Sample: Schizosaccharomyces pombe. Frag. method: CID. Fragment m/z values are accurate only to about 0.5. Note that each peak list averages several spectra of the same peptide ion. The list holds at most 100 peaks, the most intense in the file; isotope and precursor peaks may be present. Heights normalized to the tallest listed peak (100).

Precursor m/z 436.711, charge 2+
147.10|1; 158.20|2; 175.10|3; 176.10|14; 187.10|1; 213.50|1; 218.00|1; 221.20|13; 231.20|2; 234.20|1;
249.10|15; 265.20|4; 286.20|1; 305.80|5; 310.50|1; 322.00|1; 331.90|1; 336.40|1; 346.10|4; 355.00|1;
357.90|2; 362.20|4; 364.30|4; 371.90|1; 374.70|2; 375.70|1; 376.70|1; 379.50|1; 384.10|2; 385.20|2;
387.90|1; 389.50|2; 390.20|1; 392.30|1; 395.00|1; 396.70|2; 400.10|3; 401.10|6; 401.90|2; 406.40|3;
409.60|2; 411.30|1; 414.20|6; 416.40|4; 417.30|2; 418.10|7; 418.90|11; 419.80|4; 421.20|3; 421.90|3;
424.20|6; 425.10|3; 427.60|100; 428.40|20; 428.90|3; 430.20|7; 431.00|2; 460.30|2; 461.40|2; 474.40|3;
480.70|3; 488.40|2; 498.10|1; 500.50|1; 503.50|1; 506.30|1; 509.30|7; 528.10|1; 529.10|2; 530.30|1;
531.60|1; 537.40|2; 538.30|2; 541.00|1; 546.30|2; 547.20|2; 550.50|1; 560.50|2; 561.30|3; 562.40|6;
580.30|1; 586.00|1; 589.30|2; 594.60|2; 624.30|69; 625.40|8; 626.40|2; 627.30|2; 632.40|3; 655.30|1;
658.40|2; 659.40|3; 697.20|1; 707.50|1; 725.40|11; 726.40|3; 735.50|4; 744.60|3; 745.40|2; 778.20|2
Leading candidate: FTDFGSAK
Conf.: 0.99
Order not fixed by the main ion series: G5-K8
Assigned peaks:
  362.20 y4
  509.30 y5 +F
  624.30 y6 +D
  725.40 y7 +T
  249.10 b2 +FT
  364.30 b3 +D
  346.10 b3-18
  221.20 a2
  427.60 parent-18^2
  625.40 y6 M+1